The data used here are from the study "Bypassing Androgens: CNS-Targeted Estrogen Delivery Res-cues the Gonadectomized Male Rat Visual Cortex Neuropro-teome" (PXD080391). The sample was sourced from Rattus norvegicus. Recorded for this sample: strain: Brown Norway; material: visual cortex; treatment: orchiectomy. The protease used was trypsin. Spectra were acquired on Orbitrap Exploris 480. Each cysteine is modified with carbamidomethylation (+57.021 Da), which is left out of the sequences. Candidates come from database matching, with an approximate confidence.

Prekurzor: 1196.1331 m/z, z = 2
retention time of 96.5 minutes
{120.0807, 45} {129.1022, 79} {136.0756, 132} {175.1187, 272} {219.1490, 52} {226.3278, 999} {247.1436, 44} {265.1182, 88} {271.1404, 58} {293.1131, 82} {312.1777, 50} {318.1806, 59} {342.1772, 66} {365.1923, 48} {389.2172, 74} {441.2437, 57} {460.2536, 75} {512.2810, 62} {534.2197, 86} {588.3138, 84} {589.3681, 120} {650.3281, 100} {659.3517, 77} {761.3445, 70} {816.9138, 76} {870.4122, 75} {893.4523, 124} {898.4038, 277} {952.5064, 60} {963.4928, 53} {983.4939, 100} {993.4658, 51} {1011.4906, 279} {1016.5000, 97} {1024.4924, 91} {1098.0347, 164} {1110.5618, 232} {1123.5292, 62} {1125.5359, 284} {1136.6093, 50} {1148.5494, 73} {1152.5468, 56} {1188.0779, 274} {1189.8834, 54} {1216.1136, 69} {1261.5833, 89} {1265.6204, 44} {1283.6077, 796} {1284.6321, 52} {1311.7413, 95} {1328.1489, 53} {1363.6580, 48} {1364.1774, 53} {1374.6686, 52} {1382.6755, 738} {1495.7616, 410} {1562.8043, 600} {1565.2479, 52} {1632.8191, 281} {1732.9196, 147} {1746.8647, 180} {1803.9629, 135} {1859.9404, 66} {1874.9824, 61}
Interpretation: FVAAQAAVAPAEELAFTDSLITR
Est. probability: 99%
Calculated mass: 2390.2482 Da
Share of listed intensity explained: 18%
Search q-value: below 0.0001
Observed mass: 2390.252 Da
Order taken from the database: F1-V2, V8-A9, P10-A15, F16-D18, S19-T22
Explained peaks:
- y1+, 175.1187
- y5+, 589.3681
- y8+, 952.5064
- y14+, 1562.8043
- y16+, 1732.9196
- y18+, 1874.9824
- b2+, 247.1436
- b3+, 318.1806
- b4+, 389.2172
- b6+, 588.3138
- b7+, 659.3517
- a2+, 219.1490
- F immonium, 120.0807